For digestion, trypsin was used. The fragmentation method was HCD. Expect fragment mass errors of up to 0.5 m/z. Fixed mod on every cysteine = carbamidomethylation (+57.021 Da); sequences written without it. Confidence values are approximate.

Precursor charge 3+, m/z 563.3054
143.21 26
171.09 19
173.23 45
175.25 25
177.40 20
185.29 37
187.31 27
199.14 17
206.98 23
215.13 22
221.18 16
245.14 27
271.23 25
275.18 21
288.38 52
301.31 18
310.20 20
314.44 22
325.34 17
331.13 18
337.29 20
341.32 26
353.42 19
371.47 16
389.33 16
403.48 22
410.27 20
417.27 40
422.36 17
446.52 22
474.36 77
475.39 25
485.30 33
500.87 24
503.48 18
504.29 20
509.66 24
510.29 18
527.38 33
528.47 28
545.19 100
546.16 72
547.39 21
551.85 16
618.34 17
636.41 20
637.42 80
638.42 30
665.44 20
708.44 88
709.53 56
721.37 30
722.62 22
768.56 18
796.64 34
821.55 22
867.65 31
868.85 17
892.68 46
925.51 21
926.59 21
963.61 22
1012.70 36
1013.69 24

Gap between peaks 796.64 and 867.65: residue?
A gap of 71.01 fits alanine (A), residue mass 71.04.

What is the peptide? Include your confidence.
VINEPTAAALAYGLER
Posterior probability: 0.99

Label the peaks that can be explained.
175.25 -> y1 | 417.27 -> y3 | 474.36 -> y4 | 637.42 -> y5 | 708.44 -> y6 | 821.55 -> y7 | 892.68 -> y8 | 963.61 -> y9 | 796.64 -> b8 | 867.65 -> b9 | 185.29 -> a2 | 636.41 -> b13^2 or b6-18 | 475.39 -> y4 M+1 | 638.42 -> y5 M+1 | 868.85 -> b9 M+1

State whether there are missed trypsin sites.
No missed sites.

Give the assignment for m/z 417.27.
It is y3 at m/z 417.27: the last 3 residues (LER), charge 1+.

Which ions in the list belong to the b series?
b8 and b9.

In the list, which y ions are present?
y1, y3, y4, y5, y6, y7, y8 and y9.